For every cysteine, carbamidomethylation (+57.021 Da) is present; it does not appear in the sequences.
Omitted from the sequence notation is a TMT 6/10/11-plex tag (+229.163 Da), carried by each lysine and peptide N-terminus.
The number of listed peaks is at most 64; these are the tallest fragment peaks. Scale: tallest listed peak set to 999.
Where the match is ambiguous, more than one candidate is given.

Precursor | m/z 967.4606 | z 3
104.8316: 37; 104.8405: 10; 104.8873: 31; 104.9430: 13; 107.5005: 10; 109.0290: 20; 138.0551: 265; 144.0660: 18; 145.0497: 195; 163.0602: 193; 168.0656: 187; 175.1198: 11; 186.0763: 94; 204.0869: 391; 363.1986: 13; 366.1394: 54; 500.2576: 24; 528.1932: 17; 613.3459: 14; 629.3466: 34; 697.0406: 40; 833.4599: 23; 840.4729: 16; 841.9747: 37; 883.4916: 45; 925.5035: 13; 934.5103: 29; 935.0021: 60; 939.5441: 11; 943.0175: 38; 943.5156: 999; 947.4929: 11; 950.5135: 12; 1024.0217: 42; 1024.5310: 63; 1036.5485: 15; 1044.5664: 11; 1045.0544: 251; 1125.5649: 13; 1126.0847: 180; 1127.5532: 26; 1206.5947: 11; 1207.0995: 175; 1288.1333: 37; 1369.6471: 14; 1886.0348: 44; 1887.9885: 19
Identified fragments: 175.1198 = y1, 363.1986 = y3, 500.2576 = y4, 613.3459 = y5, 840.4729 = y7, 939.5441 = y8, 138.0551 = HexNAc fragment oxonium, 144.0660 = HexNAc fragment oxonium, 168.0656 = HexNAc-2H2O oxonium, 186.0763 = HexNAc-H2O oxonium, 204.0869 = HexNAc oxonium, 366.1394 = HexHexNAc oxonium, 528.1932 = Hex2HexNAc oxonium, 629.3466 = Y1+++, 697.0406 = Y2+++, 841.9747 = Y0++, 943.5156 = Y1++, 1045.0544 = Y2++, 1126.0847 = Y3++, 1207.0995 = Y4++, 1288.1333 = Y5++, 1886.0348 = Y1
Proposed peptide: GN[Glycan:HexNAc2Hex5]ETIVNLIHSTR with an M+1 precursor
Posterior probability: 0.90
Other possibilities: none
Mods: an N-glycan of composition HexNAc2Hex5 on N2 | Chemical formula: C115[13C]4H200N23[15N]O58 | Calculated mass: 2898.3543 Da | Intensity explained: 75% | Cleavages seen: 6 of 12 | Protein match: Carboxypeptidase E (Cpe, P15087) | Position in protein: 138-150 | Protein's organism: Rattus norvegicus | Residues whose order the peaks leave open: G1-I5, N7-L8, S11-T12

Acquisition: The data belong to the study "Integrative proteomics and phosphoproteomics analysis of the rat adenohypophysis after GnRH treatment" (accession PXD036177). The biological material was derived from Rattus norvegicus. Experimental condition: material: adenohypophysis; multiplexed conditions: negative control and GnRH (gonadorelin) treated. Enzymatic digestion was performed using trypsin. Instrument used: Q Exactive HF. Fragmentation used: HCD.